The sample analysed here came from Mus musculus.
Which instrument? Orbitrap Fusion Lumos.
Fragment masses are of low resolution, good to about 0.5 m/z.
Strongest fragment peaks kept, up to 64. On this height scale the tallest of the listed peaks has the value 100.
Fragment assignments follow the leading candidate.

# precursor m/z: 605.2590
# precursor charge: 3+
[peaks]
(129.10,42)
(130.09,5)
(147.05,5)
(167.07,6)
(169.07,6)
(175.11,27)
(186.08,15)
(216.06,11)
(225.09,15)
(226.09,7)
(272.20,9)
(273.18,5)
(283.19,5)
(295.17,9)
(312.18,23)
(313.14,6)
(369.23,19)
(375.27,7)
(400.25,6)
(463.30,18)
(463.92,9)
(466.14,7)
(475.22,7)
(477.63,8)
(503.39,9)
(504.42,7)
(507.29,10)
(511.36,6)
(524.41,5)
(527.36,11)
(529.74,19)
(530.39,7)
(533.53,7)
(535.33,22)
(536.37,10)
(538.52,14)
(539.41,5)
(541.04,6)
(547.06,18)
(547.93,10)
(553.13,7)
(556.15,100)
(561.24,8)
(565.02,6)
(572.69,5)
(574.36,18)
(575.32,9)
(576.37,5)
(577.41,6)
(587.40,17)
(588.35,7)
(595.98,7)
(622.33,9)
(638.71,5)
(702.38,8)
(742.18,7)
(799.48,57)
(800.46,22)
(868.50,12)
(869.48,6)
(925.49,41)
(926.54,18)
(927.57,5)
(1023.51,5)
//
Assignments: 175.11 is y1; 216.06 is b2; 272.20 is y2; 369.23 is y3; 463.92 is y8-H2O++; 527.36 is b5; 535.33 is y5-H3PO4; 622.33 is y6-H3PO4; 702.38 is y6-H2O; 742.18 is b7; 799.48 is y14++
Best hit: SQSHSQSQSHSPS(ph)PPR
Assignment confidence: 50%
Close rivals: SQSHSQSQSHS(ph)PSPPR 45%
Source protein: CLK4-associating serine/arginine rich protein (Clasrp, Q8CFC7); Location: 517-532; Protein's organism: Mus musculus; Observed mass: 1812.755 Da